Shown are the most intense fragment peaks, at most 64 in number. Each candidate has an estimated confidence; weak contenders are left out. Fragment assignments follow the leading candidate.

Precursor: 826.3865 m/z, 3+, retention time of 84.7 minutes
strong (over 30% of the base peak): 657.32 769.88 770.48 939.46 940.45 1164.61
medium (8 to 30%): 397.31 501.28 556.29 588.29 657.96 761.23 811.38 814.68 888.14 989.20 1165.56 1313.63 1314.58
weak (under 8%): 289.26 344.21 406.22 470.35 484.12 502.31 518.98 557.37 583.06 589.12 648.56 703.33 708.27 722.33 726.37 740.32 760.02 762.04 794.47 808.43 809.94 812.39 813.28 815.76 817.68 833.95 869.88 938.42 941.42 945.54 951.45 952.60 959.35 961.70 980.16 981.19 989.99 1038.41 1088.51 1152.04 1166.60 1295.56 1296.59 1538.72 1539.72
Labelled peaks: 289.26 y2, 344.21 b1, 501.28 y4, 502.31 y4 isotope, 556.29 b3, 557.37 b3 isotope, 588.29 y5, 589.12 y5 isotope, 657.32 y11++, 703.33 y6, 722.33 b5-H2O, 740.32 b5, 760.02 b12++, 761.23 y13-H2O++ or y13-NH3++, 769.88 y13++, 794.47 b6-NH3, 811.38 b6, 812.39 b6 isotope, 833.95 y14++, 888.14 b14++, 939.46 b7, 940.45 b7 isotope, 945.54 b15++, 959.35 y8, 961.70 y17++, 980.16 b16-H2O++, 989.20 b16++, 1088.51 y9, 1152.04 b19++, 1164.61 b9, 1165.56 b9 isotope, 1295.56 y11-H2O, 1296.59 y11-NH3, 1313.63 y11, 1314.58 y11 isotope, 1538.72 y13, 1539.72 y13 isotope
Best match: (+229.16)-NPDPSAQPQPQEQQDSPDNR
How sure: 99%
Modified residues: a TMT 6/10/11-plex tag on the N-terminus; Mass error: -1.7 ppm; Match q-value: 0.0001; Protein match: Serpin family F member 2 (Serpinf2, A0A8I6AQI7); Species: Rattus norvegicus; Order taken from the database: P2-D3, P4-S5, P8-Q9, P10-Q11, P17-D18

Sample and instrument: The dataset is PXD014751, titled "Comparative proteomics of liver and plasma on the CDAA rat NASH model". Sample origin: Rattus norvegicus. The sample: strain: Han Wistar (RjHan:WI); time: 12 weeks on diet; diet: CDAA and CSAA animals mixed in one TMT plex. enzyme=trypsin. Recorded with CID fragmentation (instrument: Orbitrap Fusion Lumos). Fragment m/z values are accurate only to about 0.5.